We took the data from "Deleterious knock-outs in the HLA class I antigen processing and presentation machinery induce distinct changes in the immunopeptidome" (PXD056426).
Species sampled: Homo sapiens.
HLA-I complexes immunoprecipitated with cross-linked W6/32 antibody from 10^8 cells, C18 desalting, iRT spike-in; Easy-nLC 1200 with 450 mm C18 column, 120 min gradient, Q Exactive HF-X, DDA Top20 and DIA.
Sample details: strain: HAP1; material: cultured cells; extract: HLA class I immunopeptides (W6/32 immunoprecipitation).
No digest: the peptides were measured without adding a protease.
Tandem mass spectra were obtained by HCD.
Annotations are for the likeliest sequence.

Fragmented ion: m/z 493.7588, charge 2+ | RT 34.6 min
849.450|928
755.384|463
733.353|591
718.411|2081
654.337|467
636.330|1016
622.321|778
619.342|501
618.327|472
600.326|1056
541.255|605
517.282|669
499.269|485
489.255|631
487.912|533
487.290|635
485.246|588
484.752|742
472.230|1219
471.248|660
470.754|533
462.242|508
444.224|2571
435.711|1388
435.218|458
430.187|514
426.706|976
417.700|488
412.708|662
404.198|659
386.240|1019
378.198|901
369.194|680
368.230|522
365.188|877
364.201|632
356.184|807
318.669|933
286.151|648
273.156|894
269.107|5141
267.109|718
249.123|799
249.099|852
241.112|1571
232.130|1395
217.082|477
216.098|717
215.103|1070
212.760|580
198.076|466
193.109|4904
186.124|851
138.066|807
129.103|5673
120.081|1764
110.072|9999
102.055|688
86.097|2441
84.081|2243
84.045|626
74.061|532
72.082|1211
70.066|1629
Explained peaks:
y2: 232.13
y7: 718.41
y8: 849.45
b2: 269.11
b5: 541.26
b6: 654.34
b7: 755.38
b7 2+: 378.20
b8 2+: 435.22
y2-NH3: 215.10
b4-H2O 2+: 198.08
b6-H2O: 636.33
b6-H2O 2+: 318.67
b7-H2O 2+: 369.19
b8-NH3 2+: 426.71
a2: 241.11
precursor-H2O 2+: 484.75
precursor-NH3 2+: 485.25
int. GK: 186.12
int. TN: 216.10
int. SGK: 273.16
int. SGKL: 386.24
int. MSGK: 404.20
imm. V: 72.08
imm. T: 74.06
imm. K-NH3: 84.08
imm. L/I: 86.10
imm. H: 110.07
Peptide: HMSGKLTNV (confidence 99%)
PTMs: none
Theoretical neutral mass: 985.5015 Da
Matched intensity: 52%
Species: Homo sapiens
Measured neutral mass: 985.503 Da
Residues whose order the peaks leave open: S3-K5